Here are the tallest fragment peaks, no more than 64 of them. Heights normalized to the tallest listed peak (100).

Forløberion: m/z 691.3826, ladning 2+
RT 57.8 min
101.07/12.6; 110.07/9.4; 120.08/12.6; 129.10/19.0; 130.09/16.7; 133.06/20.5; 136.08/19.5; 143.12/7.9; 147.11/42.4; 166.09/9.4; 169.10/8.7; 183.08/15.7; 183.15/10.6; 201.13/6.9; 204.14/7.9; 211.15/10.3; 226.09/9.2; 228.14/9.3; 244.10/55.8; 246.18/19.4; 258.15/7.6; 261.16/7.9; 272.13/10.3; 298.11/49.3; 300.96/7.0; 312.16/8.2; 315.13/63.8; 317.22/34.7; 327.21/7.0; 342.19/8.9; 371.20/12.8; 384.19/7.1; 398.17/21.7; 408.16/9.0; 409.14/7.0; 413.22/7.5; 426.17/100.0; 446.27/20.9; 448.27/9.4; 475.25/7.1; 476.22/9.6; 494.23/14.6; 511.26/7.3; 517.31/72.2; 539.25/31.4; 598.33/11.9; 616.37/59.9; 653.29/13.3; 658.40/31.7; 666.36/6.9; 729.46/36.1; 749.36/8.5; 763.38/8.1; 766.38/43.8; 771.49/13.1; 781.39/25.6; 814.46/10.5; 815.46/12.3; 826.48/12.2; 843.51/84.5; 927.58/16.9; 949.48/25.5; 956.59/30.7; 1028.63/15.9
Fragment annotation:
* 147.11 = y1
* 246.18 = y2
* 317.22 = y3
* 446.27 = y4
* 517.31 = y5
* 616.37 = y6
* 729.46 = y7
* 843.51 = y8
* 956.59 = y9
* 183.08 = b2
* 298.11 = b3
* 426.17 = b4
* 539.25 = b5
* 653.29 = b6
* 766.38 = b7
* 129.10 = y1-H2O
* 130.09 = y1-NH3
* 826.48 = y8-NH3
* 408.16 = b4-H2O
* 409.14 = b4-NH3
* 749.36 = b7-NH3
* 398.17 = a4
* 511.26 = a5
* 228.14 = int LN
* 244.10 = int DQ
* 272.13 = int AEA
* 315.13 = int ADQ
* 327.21 = int NLV
* 371.20 = int VAEA
* 101.07 = immonium Q
Candidates: {"[-17.0265]-QADQLNLVAEAVK": 0.99}
Mods: cyclisation to pyroglutamate on the N-terminus
Elemental formula: C60H100N16O21
Precursor mass error: +18.6 ppm
Intensity explained: 70%

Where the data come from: The sample: material: bacterial cells; medium: meat simulation medium; time: exponential growth phase. The proteins underwent trypsin digestion. Spectra from Q Exactive HF-X, fragmentation method HCD.